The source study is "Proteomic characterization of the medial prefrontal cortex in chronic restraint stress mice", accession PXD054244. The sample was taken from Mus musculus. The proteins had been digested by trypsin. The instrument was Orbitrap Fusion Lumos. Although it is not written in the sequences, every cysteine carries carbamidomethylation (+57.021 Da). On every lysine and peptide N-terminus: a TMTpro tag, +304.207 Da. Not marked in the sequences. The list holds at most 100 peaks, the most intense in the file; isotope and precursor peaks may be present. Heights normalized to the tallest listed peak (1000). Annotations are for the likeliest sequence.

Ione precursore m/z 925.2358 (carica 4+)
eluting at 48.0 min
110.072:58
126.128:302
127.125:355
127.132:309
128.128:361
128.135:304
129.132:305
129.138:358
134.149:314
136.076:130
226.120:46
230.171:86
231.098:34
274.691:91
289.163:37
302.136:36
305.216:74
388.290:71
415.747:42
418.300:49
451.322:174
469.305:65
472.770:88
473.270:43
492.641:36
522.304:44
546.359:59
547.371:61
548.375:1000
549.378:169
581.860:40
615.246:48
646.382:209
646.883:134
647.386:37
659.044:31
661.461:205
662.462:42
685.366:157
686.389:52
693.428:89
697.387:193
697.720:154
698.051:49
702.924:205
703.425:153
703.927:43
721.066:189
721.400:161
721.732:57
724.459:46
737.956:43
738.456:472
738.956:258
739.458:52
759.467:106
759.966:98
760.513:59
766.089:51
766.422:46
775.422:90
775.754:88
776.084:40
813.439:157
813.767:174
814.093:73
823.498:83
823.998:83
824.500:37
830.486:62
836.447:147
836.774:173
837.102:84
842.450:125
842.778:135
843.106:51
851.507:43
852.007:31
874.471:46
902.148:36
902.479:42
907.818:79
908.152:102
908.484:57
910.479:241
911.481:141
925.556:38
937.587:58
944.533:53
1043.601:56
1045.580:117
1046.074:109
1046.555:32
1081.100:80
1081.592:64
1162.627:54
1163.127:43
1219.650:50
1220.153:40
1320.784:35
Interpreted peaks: 289.163: y3 +GGR; 685.366: y7; 910.479: y9 +PQ; 469.305: b3 2+ +KAE; 581.860: b5 2+ +PQ; 646.382: b6 2+ +E; 702.924: b7 2+ +L; 759.467: b8 2+ +L; 823.498: b9 2+ +Q; 136.076: Y immonium; 305.216: cleaved tag; 126.128: tag reporter; 127.125: tag reporter; 127.132: tag reporter; 128.128: tag reporter; 128.135: tag reporter; 129.132: tag reporter; 129.138: tag reporter; 134.149: tag reporter; 646.883: b6 2+ 13C; 647.386: b6 2+ 13C2; 703.425: b7 2+ 13C; 703.927: b7 2+ 13C2; 759.966: b8 2+ 13C; 823.998: b9 2+ 13C; 824.500: b9 2+ 13C2; 911.481: y9 13C
Possible identities:
  KAEPQELLQLDGYTVDYTDPQPGLEGGR - probable
PTMs: only the fixed ones
Elemental formula: C151[13C]14H259N37[15N]4O54
Monoisotopic mass: 3696.9132 Da
Intensity explained: 40%
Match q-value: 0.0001
Organism: Mus musculus
Observed mass: 3696.914 Da
Residues whose order the peaks leave open: K1-E3, P4-Q5, L10-D19, P20-Q21, P22-E25, G26-R28
Another precursor seems to contribute: IQFHNVKPECLDAYNSLTEAVLPK, charge 4, m/z 925.52; its peaks: 451.322: y1; 546.359: b2; 548.375: y2; 661.461: y3; 693.428: b3; 830.486: b4; 944.533: b5; 1043.601: b6